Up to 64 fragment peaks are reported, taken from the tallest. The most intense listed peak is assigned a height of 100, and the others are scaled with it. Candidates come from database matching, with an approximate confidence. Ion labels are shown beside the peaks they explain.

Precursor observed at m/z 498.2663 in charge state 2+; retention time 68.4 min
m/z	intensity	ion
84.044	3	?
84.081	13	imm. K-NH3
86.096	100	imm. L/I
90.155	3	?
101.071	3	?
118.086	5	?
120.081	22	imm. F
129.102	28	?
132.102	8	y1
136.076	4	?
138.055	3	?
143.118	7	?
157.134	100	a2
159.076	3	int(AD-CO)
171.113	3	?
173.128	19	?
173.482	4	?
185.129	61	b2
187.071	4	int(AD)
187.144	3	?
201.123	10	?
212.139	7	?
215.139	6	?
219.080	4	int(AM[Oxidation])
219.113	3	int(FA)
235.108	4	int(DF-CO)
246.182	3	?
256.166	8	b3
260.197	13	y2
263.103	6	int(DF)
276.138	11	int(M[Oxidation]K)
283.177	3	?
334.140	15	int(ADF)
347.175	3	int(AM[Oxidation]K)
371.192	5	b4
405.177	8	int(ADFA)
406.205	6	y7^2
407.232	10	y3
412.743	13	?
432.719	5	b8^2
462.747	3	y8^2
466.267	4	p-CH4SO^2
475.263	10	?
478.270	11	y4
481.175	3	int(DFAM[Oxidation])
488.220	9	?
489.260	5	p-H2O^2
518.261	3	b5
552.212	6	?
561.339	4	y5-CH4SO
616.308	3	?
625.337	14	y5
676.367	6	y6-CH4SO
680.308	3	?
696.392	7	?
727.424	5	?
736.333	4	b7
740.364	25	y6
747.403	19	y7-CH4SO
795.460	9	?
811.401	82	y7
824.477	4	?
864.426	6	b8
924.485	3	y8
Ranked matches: {"ALADFAM[Oxidation]KL": "99%"}
Modifications: oxidation on M7; Formula: C45H74N10O13S; Intensity explained: 77%; Bonds covered: 8 of 8; Species: Homo sapiens; Order taken from the database: none

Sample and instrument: In terms of species, the sample is from Homo sapiens. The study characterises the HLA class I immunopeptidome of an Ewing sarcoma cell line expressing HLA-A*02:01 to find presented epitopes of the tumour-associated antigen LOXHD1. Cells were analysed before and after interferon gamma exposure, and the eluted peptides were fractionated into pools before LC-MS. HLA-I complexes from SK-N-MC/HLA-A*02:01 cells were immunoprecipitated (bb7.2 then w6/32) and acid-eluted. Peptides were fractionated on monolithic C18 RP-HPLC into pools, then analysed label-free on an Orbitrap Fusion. Note that the peptides were measured with no protease digestion. Instrument: Orbitrap Fusion; fragmentation: HCD.